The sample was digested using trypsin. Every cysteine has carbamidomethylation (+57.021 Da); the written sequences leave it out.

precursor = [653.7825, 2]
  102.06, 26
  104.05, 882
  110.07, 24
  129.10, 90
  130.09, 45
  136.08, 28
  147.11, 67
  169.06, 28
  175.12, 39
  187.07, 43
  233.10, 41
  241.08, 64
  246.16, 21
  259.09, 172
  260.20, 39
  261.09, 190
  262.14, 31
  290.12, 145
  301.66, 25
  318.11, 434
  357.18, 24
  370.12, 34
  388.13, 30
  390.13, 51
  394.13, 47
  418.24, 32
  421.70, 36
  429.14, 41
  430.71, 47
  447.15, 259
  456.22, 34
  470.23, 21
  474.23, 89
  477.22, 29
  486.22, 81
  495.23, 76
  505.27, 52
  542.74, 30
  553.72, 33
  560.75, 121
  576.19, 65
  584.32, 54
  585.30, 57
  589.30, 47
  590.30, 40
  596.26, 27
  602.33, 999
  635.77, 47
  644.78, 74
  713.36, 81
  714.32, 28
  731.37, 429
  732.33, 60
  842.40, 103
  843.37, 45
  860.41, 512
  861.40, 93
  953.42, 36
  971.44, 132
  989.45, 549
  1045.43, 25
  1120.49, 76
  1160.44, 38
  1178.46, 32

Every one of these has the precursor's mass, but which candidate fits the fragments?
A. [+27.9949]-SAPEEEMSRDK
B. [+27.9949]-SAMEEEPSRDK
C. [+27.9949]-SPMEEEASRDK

[+27.9949]-SAMEEEPSRDK, option B.

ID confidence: high
Peak labels:
y5: 602.33
Imm-M: 104.05
y8: 989.45
y7: 860.41
b3: 318.11
y6: 731.37
b4: 447.15
internal ME: 261.09
internal EE: 259.09
a3: 290.12
y8-H2O: 971.44
y9++: 560.75
y7-H2O: 842.40
y1-H2O: 129.10
y8-H2O++: 486.22
y6-H2O: 713.36
y8++: 495.23
y9: 1120.49
precursor-H2O++: 644.78
y1: 147.11
b5: 576.19
internal EE-H2O: 241.08
y5-NH3: 585.30
y5-H2O: 584.32
y4: 505.27
internal MEE: 390.13
y7++: 430.71
y1-NH3: 130.09
b2: 187.07
b4-H2O: 429.14
internal ME-CO: 233.10
b10: 1160.44
y7-H2O++: 421.70
internal PSRD: 456.22
internal EEE-H2O: 370.12
y3: 418.24
y2: 262.14
internal EEE: 388.13
b2-H2O: 169.06
y10++: 596.26
Imm-E: 102.06
b9: 1045.43
y5++: 301.66
y6-H2O++: 357.18
internal EPSR: 470.23